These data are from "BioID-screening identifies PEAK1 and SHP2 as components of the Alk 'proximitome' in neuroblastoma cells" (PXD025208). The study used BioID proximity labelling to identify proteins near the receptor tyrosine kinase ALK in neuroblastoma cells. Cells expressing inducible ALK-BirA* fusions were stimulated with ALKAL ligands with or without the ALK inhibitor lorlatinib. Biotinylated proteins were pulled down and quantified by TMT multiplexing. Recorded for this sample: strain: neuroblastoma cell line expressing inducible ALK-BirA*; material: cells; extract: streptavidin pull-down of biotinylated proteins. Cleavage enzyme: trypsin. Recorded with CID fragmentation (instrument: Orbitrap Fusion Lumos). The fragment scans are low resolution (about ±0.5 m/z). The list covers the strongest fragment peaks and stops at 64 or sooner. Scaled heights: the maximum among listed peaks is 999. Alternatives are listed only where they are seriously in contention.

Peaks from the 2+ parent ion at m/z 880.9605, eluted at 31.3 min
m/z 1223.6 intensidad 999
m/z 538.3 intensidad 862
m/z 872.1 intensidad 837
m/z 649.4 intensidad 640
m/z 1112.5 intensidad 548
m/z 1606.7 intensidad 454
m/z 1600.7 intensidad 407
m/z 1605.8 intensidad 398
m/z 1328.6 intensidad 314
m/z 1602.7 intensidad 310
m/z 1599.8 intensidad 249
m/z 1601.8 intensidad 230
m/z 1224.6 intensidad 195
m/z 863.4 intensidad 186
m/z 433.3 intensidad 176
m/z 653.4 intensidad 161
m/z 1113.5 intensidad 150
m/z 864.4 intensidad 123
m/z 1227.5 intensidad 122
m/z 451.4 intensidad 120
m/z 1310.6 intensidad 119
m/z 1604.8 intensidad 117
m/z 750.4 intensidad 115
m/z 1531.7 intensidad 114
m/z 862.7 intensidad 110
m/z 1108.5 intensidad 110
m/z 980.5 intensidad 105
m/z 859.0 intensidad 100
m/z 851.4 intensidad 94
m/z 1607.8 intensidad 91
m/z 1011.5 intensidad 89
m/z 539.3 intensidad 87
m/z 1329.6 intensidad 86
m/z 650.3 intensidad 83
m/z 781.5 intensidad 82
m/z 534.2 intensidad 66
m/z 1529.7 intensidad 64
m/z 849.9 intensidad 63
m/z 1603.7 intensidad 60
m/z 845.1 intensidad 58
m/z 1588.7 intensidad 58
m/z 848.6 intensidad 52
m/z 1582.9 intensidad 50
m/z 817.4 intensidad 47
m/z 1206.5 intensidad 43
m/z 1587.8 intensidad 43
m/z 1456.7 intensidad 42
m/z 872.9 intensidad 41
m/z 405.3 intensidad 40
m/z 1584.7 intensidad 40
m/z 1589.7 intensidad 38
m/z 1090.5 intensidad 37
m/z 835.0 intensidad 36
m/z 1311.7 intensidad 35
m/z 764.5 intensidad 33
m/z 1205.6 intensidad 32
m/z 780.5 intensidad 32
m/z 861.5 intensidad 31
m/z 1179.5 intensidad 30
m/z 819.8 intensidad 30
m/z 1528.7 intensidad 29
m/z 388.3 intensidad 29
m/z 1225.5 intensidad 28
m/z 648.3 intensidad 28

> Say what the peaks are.
405.3,a1
433.3,b1
451.4,y1
534.2,b2
538.3,y2
539.3,y2 13C
649.4,b3
650.3,b3 13C
653.4,y3
750.4,b4
764.5,y4-NH3
781.5,y4
851.4,a5
861.5,b5-H2O
872.1,precursor-H2O^2
980.5,b6
1011.5,y6
1090.5,b7-H2O
1108.5,b7
1112.5,y7
1113.5,y7 13C
1205.6,b8-H2O
1206.5,b8-NH3
1223.6,b8
1224.6,b8 13C
1227.5,y8
1310.6,b9
1328.6,y9
1329.6,y9 13C

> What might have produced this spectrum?
* (+304.21)-QTDTETQDSK(+304.21) (prob. 99%)